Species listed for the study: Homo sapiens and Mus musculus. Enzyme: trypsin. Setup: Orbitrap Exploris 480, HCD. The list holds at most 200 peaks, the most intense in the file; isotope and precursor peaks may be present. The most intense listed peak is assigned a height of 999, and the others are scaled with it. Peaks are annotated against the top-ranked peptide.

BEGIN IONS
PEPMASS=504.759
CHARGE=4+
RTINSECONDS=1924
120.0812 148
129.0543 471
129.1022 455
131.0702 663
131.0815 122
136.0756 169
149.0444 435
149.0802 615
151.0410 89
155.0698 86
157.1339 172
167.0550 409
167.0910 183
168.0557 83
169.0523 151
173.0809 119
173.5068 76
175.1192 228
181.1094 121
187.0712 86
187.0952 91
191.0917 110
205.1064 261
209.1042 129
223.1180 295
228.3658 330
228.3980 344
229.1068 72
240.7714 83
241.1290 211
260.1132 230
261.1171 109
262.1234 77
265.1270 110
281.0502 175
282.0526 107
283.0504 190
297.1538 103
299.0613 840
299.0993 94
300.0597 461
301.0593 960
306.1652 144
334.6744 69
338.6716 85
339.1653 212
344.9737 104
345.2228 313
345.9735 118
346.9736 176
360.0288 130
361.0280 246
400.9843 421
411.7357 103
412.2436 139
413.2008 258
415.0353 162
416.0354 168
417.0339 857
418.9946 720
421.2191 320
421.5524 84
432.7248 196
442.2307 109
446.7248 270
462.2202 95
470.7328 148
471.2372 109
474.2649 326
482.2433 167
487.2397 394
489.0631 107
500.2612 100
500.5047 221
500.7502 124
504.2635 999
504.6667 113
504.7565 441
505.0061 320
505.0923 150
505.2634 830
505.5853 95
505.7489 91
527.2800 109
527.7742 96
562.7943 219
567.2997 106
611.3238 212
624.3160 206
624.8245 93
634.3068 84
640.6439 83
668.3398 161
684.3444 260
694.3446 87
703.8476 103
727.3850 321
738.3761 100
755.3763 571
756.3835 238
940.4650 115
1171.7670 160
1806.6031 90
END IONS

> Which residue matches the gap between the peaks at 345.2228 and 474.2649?
The residue mass of glutamate (E) is 129.0426, which matches the gap of 129.0421.

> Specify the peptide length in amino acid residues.
A total of 20 residues.

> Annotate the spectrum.
175.1192  y1 +R
345.2228  y3 +IG
474.2649  y4 +E
611.3238  y5 +H
306.1652  y5^2+
668.3398  y6 +G
334.6744  y6^2+
442.2307  y8^2+ +NT
940.4650  y9 +G
470.7328  y9^2+
527.2800  y10^2+ +L
562.7943  y11^2+ +A
421.2191  y12^3+ +H
684.3444  b7
755.3763  b8 +A
446.7248  b9^2+ +H
482.2433  b10^2+ +A
567.2997  b12^2+ +LG
624.3160  b13^2+ +N
462.2202  y9-NH3^2+
694.3446  b15-H2O^2+
727.3850  a8
500.2612  precursor-H2O^4+
500.5047  precursor-NH3^4+
504.7565  precursor^4+
421.5524  y12^3+ isotope
471.2372  y9^2+ isotope
505.0061  precursor^4+ isotope
756.3835  b8 isotope

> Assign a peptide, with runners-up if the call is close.
GNRVGEAAHALGNTGHEIGR
Confidence: 0.99
Alternative assignments: n/a

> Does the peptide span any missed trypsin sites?
No cut occurred after R3, so the count is 1.

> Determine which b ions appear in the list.
b7, b8, b9, b10, b12 and b13.

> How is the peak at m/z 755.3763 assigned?
Ion b8 is the peak at m/z 755.3763: the first 8 residues (GNRVGEAA), charge 1+.